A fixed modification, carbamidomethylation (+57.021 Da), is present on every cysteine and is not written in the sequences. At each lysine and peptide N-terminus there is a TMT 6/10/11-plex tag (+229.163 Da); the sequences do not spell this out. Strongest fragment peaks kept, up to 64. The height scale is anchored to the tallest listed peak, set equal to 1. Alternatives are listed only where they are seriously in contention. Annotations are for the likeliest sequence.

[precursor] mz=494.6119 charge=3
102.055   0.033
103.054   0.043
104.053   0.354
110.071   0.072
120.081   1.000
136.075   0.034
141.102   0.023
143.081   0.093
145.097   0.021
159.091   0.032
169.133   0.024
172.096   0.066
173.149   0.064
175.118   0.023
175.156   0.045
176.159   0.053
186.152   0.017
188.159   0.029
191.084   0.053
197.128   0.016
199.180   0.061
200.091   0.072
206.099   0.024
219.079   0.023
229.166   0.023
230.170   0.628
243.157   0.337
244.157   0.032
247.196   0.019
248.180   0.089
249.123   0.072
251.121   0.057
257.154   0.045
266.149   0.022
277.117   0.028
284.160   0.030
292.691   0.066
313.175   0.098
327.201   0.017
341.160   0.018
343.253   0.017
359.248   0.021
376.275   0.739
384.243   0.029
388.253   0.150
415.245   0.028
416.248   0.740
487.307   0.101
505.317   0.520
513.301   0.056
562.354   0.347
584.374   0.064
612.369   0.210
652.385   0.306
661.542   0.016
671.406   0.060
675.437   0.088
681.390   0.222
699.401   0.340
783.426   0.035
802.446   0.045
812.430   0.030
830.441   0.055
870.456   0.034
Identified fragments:
y1: 376.275
y2: 505.317
y3: 652.385
y4: 783.426
y5: 870.456
b1: 416.248
b2: 513.301
b3: 612.369
b4: 699.401
b5: 830.441
y1-NH3: 359.248
y2-H2O: 487.307
y2-H2O 2+: 244.157
b4-H2O: 681.390
b5-H2O: 812.430
a1: 388.253
a3: 584.374
a4: 671.406
a5: 802.446
int PV-CO: 169.133
int SM-CO: 191.084
int PV: 197.128
int SM: 219.079
int FE-CO: 249.123
int PVS-H2O: 266.149
int FE: 277.117
int PVS: 284.160
immonium E: 102.055
immonium M: 104.053
immonium F: 120.081
immonium W: 159.091
whole tag: 230.170
Top hit: WPVSMFEK
Estimated confidence: firm
Next best: nothing close
Modified residues: only the fixed ones
Elemental formula: C65[13C]8H110N12[15N]2O16S
Error: -1.0 ppm
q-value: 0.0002
Source protein: Glycogen phosphorylase, brain form (Pygb, Q8CI94)
Location: 388-395
Organism: Mus musculus

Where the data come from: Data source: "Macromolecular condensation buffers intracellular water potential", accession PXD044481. This sample is of Mus musculus origin. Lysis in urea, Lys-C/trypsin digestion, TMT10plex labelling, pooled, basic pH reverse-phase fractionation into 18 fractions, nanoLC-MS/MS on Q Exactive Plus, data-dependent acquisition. Digestion was done with trypsin. The fragments were produced by HCD.